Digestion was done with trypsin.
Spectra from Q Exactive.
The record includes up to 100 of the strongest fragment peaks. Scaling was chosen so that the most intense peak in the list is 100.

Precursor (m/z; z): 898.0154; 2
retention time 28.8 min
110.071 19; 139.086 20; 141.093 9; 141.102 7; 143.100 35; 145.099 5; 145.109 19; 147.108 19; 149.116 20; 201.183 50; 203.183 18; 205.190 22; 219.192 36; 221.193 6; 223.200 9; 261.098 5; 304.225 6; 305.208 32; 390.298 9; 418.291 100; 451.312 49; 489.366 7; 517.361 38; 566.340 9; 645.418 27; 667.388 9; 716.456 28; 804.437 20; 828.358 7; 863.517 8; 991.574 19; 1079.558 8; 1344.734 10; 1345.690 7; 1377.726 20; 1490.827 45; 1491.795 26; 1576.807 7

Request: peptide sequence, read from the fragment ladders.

The precursor ion at m/z 898.0154 carries charge 2+, so its neutral mass is 1794.016 Da.

y ladder, starting at 19.018 for water plus a proton, read from the C-terminus:
y1 451.312: +432.294 = K(+304.21)
y2 566.340: +115.028 = D
y3 667.388: +101.048 = T
y4 804.437: +137.049 = H
y6 1079.558: +275.121 = tentatively F + Q, order unknown
y? 1377.726: +298.168 = unidentified residues
Subtract the last y ion from the whole peptide (MH+): 417.30 = L/I with the terminal +304.21

The b series goes from the N-terminus, and its starting value is a proton (1.007):
b1 418.291: +417.284 = L/I with the terminal +304.21
b2 517.361: +99.070 = V
b3 645.418: +128.057 = Q
b4 716.456: +71.038 = A
b5 863.517: +147.061 = F
b6 991.574: +128.057 = Q

The match is (+304.21)-LVQAFQHTDK(+304.21) (calculated mass 1794.025 Da). Note that the steps do not separate L from I.

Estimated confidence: 99%
Matched peaks: {"y1": 451.312, "y2": 566.340, "y3": 667.388, "y4": 804.437, "y6": 1079.558, "y9": 1377.726, "b1": 418.291, "b2": 517.361, "b3": 645.418, "b4": 716.456, "b5": 863.517, "b6": 991.574, "b9": 1344.734, "a1": 390.298, "a2": 489.366, "Imm-H": 110.071, "tag ion": 305.208}